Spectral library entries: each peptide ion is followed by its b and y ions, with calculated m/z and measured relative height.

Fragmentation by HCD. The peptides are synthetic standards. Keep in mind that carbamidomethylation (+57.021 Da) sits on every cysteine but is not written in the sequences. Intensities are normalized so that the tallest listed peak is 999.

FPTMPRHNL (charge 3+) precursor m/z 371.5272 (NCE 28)
132.102 131 y1
245.128 38 b2
246.145 49 y2
318.682 131 y5^2+
383.204 28 y3
384.203 121 y6^2+
434.727 224 y7^2+
483.253 627 y8^2+
539.305 46 y4
636.358 999 y5
767.398 378 y6
868.446 494 y7

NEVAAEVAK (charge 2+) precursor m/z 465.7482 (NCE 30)
147.113 80 y1
218.150 178 y2
244.093 578 b2
294.671 26 y6^2+
317.218 147 y3
343.161 188 b3
344.205 20 y7^2+
446.261 125 y4
517.298 271 y5
588.335 999 y6
687.404 733 y7
816.446 49 y8

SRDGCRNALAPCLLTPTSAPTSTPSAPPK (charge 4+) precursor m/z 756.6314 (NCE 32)
147.113 100 y1
171.113 179 y3^2+
244.166 78 y2
341.218 402 y3
359.167 58 b3
491.764 258 y10^2+
515.746 37 b9^2+
551.265 187 b10^2+
562.612 234 b15^3+
596.340 196 y6
669.849 84 y14^2+
679.806 294 b12^2+
697.388 95 y7
720.372 73 y15^2+
736.348 636 b13^2+
747.369 81 b21^3+
784.420 186 y8
792.890 584 b14^2+
843.414 999 b15^2+
885.468 181 y9
927.453 41 b27^3+
927.462 41 y27^3+
942.464 96 b17^2+
982.520 599 y10
985.980 135 b18^2+
1021.499 279 b19^2+
1053.557 65 y11
1140.589 59 y12
1338.690 94 y14

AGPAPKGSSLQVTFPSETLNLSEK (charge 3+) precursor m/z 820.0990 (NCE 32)
129.066 16 b2
147.113 27 y1
226.119 157 b3
276.155 24 y2
297.156 200 b4
363.187 103 y3
377.198 16 b9^2+
394.208 19 b5
433.740 254 b10^2+
476.271 64 y4
497.769 334 b11^2+
522.303 20 b6
547.304 55 b12^2+
559.290 418 y10^2+
579.325 9 b7
590.314 156 y5
597.828 115 b13^2+
632.825 90 y11^2+
666.357 32 b8
671.362 18 b14^2+
703.398 72 y6
753.389 166 b9
804.446 121 y7
866.473 344 b10
933.489 97 y8
994.532 336 b11
1020.521 181 y9
1048.555 7 b21^2+
1081.571 13 y20^2+
1093.600 74 b12
1117.573 999 y10
1194.648 44 b13
1264.642 138 y11
1341.716 57 b14
1365.690 105 y12
1464.758 24 y13

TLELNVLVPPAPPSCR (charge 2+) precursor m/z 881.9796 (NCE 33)
175.119 16 y1
215.139 52 b2
335.150 4 y2
344.182 68 b3
441.219 19 y8^2+
457.266 32 b4
519.234 6 y4
571.309 25 b5
616.287 111 y5
670.377 88 b6
687.324 16 y6
783.461 34 b7
881.430 999 y8
980.498 116 y9
1093.582 131 y10
1192.651 26 y11
1306.694 30 y12
1419.778 7 y13
1548.820 3 y14

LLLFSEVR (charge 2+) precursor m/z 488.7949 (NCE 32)
175.119 84 y1
227.175 657 b2
274.187 230 y2
319.169 10 y5^2+
340.259 51 b3
375.711 9 y6^2+
403.230 33 y3
432.253 1 y7^2+
487.328 1 b4
490.262 356 y4
637.330 681 y5
750.414 999 y6
863.499 118 y7

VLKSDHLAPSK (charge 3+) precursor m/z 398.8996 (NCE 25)
147.113 76 y1
166.102 2 y3^2+
213.160 154 b2
234.145 58 y2
258.163 6 y5^2+
326.692 136 y6^2+
331.198 293 y3
340.690 124 b6^2+
384.206 7 y7^2+
397.232 54 b7^2+
402.235 239 y4
427.722 165 y8^2+
432.751 47 b8^2+
481.277 7 b9^2+
491.769 999 y9^2+
515.319 100 y5
524.793 39 b10^2+
543.314 15 b5
548.311 577 y10^2+
652.378 19 y6
680.373 95 b6
767.405 27 y7
793.457 12 b7
854.437 161 y8
864.494 40 b8

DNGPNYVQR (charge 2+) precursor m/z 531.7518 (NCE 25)
175.119 334 y1
230.077 486 b2
287.099 180 b3
303.178 508 y2
340.180 13 y5^2+
384.151 8 b4
388.706 819 y6^2+
402.246 903 y3
417.217 999 y7^2+
474.238 82 y8^2+
498.194 19 b5
565.309 400 y4
661.258 28 b6
679.352 187 y5
760.326 21 b7
776.405 454 y6
833.426 669 y7
888.385 12 b8

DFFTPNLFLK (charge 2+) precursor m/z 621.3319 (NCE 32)
147.113 104 y1
260.197 61 y2
263.103 575 b2
366.226 166 y6^2+
407.265 128 y3
410.171 123 b3
416.750 20 y7^2+
511.219 51 b4
520.349 73 y4
634.392 55 y5
731.445 999 y6
832.493 512 y7
979.561 532 y8

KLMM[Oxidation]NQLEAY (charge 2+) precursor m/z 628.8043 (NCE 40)
182.081 999 y1
242.186 47 b2
253.118 271 y2
317.656 155 b5^2+
373.227 97 b3
381.685 76 b6^2+
520.262 75 b4
762.364 230 b6
875.448 64 b7
1004.490 29 b8

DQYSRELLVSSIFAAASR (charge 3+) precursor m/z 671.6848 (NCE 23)
175.119 23 y1
244.093 45 b2
262.151 64 y2
311.669 45 y6^2+
333.188 109 y3
368.211 32 y7^2+
404.225 217 y4
411.727 8 y8^2+
446.712 58 b7^2+
455.243 41 y9^2+
475.262 276 y5
503.254 202 b8^2+
504.777 19 y10^2+
552.788 374 b9^2+
596.304 111 b10^2+
622.331 999 y6
639.820 52 b11^2+
682.383 16 y13^2+
696.362 33 b12^2+
735.415 146 y7
769.896 68 b13^2+
779.332 7 b6
803.949 15 y15^2+
805.415 50 b14^2+
822.447 141 y8
840.933 28 b15^2+
876.452 16 b16^2+
885.481 53 y16^2+
892.416 89 b7
909.479 265 y9
1005.500 218 b8
1008.547 71 y10
1104.568 108 b9
1121.631 6 y11
1191.600 23 b10
1278.632 45 b11
1391.717 26 b12